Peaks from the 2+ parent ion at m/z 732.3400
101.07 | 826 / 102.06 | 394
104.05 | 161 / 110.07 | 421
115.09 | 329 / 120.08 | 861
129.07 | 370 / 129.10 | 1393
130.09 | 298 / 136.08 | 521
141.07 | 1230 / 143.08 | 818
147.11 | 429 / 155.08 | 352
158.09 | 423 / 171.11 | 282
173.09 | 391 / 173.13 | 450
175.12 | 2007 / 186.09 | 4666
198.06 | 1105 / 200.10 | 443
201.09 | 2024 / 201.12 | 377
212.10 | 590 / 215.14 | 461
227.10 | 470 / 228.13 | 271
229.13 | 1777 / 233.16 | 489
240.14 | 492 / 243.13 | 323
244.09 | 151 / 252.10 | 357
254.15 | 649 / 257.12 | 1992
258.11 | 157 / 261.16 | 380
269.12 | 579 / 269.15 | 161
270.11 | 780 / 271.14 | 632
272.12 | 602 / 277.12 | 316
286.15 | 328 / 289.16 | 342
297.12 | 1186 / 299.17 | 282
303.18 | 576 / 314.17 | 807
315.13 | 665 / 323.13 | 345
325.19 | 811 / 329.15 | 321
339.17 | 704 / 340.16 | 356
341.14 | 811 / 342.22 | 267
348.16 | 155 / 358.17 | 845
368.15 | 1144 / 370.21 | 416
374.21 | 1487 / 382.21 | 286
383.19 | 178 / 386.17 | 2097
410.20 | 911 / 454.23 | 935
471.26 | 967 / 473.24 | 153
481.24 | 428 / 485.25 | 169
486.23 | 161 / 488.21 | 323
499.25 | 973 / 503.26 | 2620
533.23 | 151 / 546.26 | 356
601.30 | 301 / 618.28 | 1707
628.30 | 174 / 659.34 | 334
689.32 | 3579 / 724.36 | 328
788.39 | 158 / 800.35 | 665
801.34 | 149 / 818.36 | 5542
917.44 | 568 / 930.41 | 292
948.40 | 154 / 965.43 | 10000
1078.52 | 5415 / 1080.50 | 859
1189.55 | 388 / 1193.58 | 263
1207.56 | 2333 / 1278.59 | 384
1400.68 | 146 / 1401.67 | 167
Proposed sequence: GGAAELFEADEAQR
How sure: 99%
Calculated mass: 1462.6688 Da
Precursor error: -2.3 ppm
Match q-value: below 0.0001
Residues the ladder does not order: G1-A3
Peak identities: 965.43 -> y8; 818.36 -> y7; 1078.52 -> y9; 186.09 -> b3; 689.32 -> y6; 503.26 -> y4; 1207.56 -> y10; 386.17 -> b5; 201.09 -> internal AE; 175.12 -> y1; 257.12 -> b4; 229.13 -> a4; 618.28 -> y5; 374.21 -> y3; 368.15 -> b5-H2O; 499.25 -> b6; 471.26 -> a6; 120.08 -> imm. F; 358.17 -> a5; 101.07 -> imm. Q; 143.08 -> internal AA; 314.17 -> internal AEL; 800.35 -> y7-H2O; 272.12 -> internal AAE; 303.18 -> y2; 233.16 -> internal LF-CO; 215.14 -> internal EL-CO; 200.10 -> internal AQ; 481.24 -> b6-H2O; 158.09 -> a3; 102.06 -> imm. E; 173.09 -> internal AE-CO; 1189.55 -> y10-H2O; 1278.59 -> y11; 261.16 -> internal LF; 129.07 -> internal GA; 115.09 -> internal AA-CO; 286.15 -> y2-NH3; 243.13 -> internal EL; 329.15 -> internal EAQ; 277.12 -> internal FE; 628.30 -> b7-H2O; 485.25 -> y4-H2O; 486.23 -> y4-NH3; 348.16 -> internal FEA; 948.40 -> y8-NH3; 801.34 -> y7-NH3

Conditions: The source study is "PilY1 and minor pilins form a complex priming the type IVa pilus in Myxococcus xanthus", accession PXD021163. The origin of the sample is Myxococcus xanthus DK 1622. Sample details: strain: DK1622 derivative. Peptides were generated by digestion with trypsin. The mass spectrometer used for acquisition was Q Exactive.